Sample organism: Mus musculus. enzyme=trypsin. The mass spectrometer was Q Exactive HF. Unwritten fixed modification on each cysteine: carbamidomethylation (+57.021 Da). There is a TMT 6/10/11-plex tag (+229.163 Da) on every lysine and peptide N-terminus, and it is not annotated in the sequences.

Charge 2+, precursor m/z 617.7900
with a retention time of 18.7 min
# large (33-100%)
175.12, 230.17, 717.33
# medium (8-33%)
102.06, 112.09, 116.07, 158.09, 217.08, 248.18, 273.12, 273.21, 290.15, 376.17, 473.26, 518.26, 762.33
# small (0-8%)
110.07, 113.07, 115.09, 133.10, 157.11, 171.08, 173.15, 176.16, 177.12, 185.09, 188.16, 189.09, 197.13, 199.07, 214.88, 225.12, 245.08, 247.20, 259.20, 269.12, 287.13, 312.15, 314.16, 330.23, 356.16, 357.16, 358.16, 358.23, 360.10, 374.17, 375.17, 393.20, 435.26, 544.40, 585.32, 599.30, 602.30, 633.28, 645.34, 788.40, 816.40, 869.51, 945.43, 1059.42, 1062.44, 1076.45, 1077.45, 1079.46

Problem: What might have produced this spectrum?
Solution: QDEDVEDR (fairly confident)

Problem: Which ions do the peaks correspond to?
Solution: 175.12 y1+, 717.33 b4+, 230.17 tag ion, 158.09 y1-NH3+, 290.15 y2+, 518.26 y4+, 112.09 Imm-R-NH3, 102.06 Imm-E, 217.08 int. DE-CO, 473.26 b2+, 273.12 y2-NH3+, 762.33 y6+, 358.23 b1+, 816.40 b5+, 330.23 a1+, 602.30 b3+, 360.10 int. DED, 245.08 int. DE, 945.43 b6+, 157.11 y1-H2O+, 633.28 y5+, 788.40 a5+

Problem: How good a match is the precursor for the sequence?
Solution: The calculated value is m/z 617.7911, and the resulting error is -1.8 ppm.

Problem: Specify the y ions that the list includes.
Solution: y1, y2, y4, y5 and y6.

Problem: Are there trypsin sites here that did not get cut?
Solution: None present.